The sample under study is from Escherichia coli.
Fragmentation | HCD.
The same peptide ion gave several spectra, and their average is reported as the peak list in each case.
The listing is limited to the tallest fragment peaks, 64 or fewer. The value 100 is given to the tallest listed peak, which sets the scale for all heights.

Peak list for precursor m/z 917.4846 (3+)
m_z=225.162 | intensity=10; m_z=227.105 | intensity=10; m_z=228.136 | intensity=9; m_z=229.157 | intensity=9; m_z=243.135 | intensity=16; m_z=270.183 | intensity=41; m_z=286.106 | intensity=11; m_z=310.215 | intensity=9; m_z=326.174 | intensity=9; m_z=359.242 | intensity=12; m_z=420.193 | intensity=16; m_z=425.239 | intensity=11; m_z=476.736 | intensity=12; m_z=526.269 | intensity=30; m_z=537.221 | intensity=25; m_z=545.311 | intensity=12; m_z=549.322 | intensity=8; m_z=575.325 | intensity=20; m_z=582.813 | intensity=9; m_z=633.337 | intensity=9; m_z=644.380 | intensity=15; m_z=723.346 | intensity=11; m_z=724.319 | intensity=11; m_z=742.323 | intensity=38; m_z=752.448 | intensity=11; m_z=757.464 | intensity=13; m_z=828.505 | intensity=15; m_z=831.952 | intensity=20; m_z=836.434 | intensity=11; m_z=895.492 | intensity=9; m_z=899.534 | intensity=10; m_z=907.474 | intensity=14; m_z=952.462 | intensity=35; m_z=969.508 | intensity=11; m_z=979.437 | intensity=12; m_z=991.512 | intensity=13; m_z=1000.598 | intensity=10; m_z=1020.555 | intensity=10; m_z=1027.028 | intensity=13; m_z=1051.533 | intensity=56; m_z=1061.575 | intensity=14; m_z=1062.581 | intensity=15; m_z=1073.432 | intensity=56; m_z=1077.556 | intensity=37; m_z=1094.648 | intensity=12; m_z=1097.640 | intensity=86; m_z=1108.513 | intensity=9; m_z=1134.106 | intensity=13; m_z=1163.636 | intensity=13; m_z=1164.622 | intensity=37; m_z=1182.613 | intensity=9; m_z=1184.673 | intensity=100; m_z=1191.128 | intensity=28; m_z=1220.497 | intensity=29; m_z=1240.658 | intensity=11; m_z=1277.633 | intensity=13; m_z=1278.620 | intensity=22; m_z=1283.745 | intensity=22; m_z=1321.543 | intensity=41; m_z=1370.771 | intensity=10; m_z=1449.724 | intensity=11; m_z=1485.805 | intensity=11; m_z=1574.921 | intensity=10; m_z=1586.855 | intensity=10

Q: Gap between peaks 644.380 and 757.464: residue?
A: The spacing comes out at 113.084. That corresponds to leucine or isoleucine (L/I), residue mass 113.084.

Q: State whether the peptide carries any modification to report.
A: Yes, deamidation on N3.

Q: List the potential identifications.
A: HMN(+0.98)GSTLPLVITDSVSPTAALVADIAR [secure]

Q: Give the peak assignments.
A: 310.215 (internal PLV); 359.242 (y3); 420.193 (b8²⁺); 476.736 (b9²⁺); 526.269 (b10²⁺); 545.311 (y5); 549.322 (y11²⁺); 582.813 (b11²⁺); 633.337 (b12²⁺); 644.380 (y6); 724.319 (b7-H2O); 742.323 (b7); 757.464 (y7); 828.505 (y8); 899.534 (y9); 952.462 (b9); 1000.598 (y10); 1051.533 (b10); 1097.640 (y11); 1164.622 (b11); 1184.673 (y12); 1283.745 (y13); 1370.771 (y14); 1449.724 (b14-H2O); 1485.805 (y15); 1586.855 (y16)

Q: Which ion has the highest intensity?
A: m/z: 1184.673 | Ion: y12 | Description: the last 12 residues (SPTAALVADIAR), charge 1+

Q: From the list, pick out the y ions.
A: y3, y5, y6, y7, y8, y9, y10, y11, y12, y13, y14, y15 and y16.

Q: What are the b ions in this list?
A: b7, b8, b9, b10, b11 and b12.